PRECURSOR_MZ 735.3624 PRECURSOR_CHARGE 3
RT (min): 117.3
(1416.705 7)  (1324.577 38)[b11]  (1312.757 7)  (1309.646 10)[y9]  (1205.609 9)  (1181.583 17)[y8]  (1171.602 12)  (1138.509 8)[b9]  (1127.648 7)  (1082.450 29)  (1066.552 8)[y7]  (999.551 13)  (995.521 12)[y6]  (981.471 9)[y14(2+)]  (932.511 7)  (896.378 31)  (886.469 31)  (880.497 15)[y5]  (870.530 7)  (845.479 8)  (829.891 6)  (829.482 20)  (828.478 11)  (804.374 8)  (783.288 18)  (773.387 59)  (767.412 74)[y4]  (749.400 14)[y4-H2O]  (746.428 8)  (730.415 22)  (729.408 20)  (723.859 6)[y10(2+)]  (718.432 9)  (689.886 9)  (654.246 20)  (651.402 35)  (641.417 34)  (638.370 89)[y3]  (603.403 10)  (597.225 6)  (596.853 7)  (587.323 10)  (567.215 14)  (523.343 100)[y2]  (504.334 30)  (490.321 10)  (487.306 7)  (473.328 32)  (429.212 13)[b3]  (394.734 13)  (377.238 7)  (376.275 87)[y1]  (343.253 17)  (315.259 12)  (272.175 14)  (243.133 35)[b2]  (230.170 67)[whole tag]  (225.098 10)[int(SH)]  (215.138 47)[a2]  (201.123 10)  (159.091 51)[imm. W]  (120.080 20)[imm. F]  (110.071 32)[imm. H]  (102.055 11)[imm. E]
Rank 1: IEWLESHQDADIEDFK(tmt)
How sure: 0.99
Modifications: a TMT 6/10/11-plex tag on K16; Precursor error: +0.8 ppm; Intensity explained: 55%; Protein's organism: Felis catus

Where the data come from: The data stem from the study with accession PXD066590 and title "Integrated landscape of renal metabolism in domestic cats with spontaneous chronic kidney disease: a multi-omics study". organism=Felis catus. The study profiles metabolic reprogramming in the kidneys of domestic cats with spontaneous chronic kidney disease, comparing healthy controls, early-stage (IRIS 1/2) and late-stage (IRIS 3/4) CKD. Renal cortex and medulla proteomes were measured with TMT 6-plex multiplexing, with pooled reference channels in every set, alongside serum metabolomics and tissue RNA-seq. Experimental condition: material: kidney cortex. Proteins were subjected to digestion with trypsin. MS used: Orbitrap Fusion Lumos.